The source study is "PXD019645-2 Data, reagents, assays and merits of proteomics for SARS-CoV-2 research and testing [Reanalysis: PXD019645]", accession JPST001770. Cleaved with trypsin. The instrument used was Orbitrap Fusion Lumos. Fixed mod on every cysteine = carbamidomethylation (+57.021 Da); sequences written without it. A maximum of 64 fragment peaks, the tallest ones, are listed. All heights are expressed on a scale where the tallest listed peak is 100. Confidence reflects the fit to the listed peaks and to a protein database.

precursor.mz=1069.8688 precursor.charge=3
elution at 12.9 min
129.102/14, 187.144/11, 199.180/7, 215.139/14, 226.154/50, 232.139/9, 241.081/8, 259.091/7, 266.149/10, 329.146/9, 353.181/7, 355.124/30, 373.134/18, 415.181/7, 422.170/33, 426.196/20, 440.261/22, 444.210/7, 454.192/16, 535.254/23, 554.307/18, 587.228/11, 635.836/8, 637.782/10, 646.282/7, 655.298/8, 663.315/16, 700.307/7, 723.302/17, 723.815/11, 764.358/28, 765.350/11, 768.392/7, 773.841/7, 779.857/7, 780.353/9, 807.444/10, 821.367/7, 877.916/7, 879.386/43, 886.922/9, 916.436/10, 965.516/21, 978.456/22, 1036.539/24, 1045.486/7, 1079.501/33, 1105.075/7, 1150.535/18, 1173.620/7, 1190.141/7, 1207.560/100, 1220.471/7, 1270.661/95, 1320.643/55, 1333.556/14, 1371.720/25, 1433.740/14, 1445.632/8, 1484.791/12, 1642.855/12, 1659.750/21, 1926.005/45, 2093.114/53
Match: EENVDIEGLDPAPSVSALTPHAGTGPVNPPAR [99%]
Modified residues: none
Calculated mass: 3206.5844 Da
Explained intensity: 38%
Bond coverage: 18 of 31
Precursor neutral mass: 3206.585 Da
Order not fixed by the main ion series: V4-D5, G8-L9, D10-A12, P13-V15, S16-A17, G25-V27, P29-R32
Peak assignments: [(440.261, "y4"), (554.307, "y5"), (807.444, "y8"), (965.516, "y10"), (1036.539, "y11"), (1173.620, "y12"), (1270.661, "y13"), (635.836, "y13^2"), (1371.720, "y14"), (1484.791, "y15"), (1642.855, "y17"), (1926.005, "y20"), (1105.075, "y23^2"), (1190.141, "y25^2"), (259.091, "b2"), (373.134, "b3"), (587.228, "b5"), (700.307, "b6"), (1150.535, "b23^2"), (241.081, "b2-H2O"), (355.124, "b3-H2O"), (454.192, "b4-H2O"), (266.149, "internal PAP"), (329.146, "internal NVD"), (353.181, "internal PAPS"), (415.181, "internal DIEG")]